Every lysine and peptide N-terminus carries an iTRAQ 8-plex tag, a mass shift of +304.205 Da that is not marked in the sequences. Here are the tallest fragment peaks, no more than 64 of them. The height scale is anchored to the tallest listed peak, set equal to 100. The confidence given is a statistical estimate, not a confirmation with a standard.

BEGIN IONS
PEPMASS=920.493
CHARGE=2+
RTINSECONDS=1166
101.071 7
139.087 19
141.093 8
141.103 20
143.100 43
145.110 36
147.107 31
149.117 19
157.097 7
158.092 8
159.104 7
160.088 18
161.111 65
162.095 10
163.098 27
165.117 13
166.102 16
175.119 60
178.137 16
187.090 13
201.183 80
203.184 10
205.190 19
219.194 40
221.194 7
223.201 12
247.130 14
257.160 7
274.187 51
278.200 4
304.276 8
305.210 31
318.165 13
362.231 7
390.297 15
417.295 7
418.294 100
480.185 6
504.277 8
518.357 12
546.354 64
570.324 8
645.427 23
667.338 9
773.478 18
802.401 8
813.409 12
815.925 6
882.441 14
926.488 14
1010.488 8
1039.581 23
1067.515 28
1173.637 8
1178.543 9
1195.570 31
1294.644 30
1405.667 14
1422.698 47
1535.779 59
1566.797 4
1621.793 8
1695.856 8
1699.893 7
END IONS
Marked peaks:
* 175.119 = y1
* 274.187 = y2
* 504.277 = y4
* 667.338 = y5
* 882.441 = y7
* 1010.488 = y8
* 1067.515 = y9
* 1195.570 = y10
* 1294.644 = y11
* 1422.698 = y12
* 418.294 = b1
* 546.354 = b2
* 645.427 = b3
* 773.478 = b4
* 1173.637 = b8
* 1566.797 = b11
* 158.092 = y1-NH3
* 257.160 = y2-NH3
* 1178.543 = y10-NH3
* 1405.667 = y12-NH3
* 390.297 = a1
* 518.357 = a2
* 101.071 = Q immonium
* 305.210 = whole tag
Candidates:
1) LQVQGQSQYTEVR 99%
Chemical formula: C72[13C]7H130N23[15N]O26
Cleavages seen: 10 of 12
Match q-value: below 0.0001
Taxon: Acanthochromis polyacanthus

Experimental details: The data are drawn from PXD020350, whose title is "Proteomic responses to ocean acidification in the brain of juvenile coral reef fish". The sample was prepared from Acanthochromis polyacanthus. Digestion was done with trypsin. Instrument: Q Exactive HF.